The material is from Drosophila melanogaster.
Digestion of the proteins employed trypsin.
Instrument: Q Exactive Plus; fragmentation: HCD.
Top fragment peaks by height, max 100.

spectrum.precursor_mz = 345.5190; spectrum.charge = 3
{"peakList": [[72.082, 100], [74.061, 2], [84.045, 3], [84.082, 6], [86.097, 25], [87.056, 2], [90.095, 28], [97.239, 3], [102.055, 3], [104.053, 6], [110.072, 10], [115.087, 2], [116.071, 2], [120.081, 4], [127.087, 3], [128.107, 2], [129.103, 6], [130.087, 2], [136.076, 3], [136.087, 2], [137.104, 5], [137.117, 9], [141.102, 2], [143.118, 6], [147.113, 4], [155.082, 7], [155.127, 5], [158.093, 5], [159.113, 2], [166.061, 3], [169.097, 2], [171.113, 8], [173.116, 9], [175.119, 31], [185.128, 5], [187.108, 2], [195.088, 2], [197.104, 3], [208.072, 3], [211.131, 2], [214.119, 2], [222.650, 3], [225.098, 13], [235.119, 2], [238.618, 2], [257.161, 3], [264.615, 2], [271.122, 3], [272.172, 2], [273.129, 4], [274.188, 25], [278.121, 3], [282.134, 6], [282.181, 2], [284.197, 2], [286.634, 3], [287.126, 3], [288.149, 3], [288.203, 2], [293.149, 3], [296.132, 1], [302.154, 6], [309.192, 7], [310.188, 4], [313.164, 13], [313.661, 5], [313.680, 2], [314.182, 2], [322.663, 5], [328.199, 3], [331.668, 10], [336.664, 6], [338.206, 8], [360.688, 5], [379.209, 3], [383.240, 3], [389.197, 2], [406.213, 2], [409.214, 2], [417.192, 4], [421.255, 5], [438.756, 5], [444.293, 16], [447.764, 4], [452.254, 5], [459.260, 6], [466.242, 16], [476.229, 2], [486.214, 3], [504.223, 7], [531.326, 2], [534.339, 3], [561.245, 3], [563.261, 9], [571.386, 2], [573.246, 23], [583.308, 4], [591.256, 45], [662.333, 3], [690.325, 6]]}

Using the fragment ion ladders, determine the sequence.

The precursor is at m/z 345.5190, its charge is 3+, and its neutral mass is 1033.535 Da.

y series, read from the C-terminus, beginning at water plus a proton (19.018):
y1 175.119: +156.101 = R
y2 274.188: +99.069 = V
y4 444.293: +170.105 = possibly A + V, or G + L/I (order not shown)
y5 531.326: +87.033 = S
Spacing between the final y ion and MH+: 503.22 = an unread stretch

b ladder from the N-terminus, baseline proton = 1.007:
b2 288.149: +287.142 = possibly M + R, or T + W (order not shown)
b3 417.192: +129.043 = E
b4 504.223: +87.031 = S
b5 591.256: +87.033 = S
b6 690.325: +99.069 = V
Delta mass, final b ion to full peptide (MH+ minus water): 326.21 = an unread stretch

Across the two ladders, b 690.325 to the complement of y 274.188: 71.04 = A

That gives <gap 287.142>ESSVAVR; these steps do not settle the rest.

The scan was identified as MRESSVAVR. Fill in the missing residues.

287.142 Da is MR, whose residues add up to 287.142.
The peptide's calculated mass is 1033.534 Da.

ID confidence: confident
Fragment annotation:
* 175.119 = y1
* 274.188 = y2
* 173.116 = y3(2+)
* 444.293 = y4
* 222.650 = y4(2+)
* 531.326 = y5
* 452.254 = y8(2+)
* 288.149 = b2
* 417.192 = b3
* 504.223 = b4
* 591.256 = b5
* 296.132 = b5(2+)
* 690.325 = b6
* 158.093 = y1-17
* 257.161 = y2-17
* 328.199 = y3-17
* 271.122 = b2-17
* 486.214 = b4-18
* 573.246 = b5-18
* 287.126 = b5-18(2+)
* 336.664 = b6-18(2+)
* 389.197 = a3
* 476.229 = a4
* 563.261 = a5
* 662.333 = a6
* 143.118 = int(VA-28)
* 159.113 = int(SV-28)
* 169.097 = int(SV-18)
* 171.113 = int(VA)
* 187.108 = int(SV)
* 72.082 = imm(V)
* 84.045 = imm(E-18)
* 102.055 = imm(E)
* 104.053 = imm(M)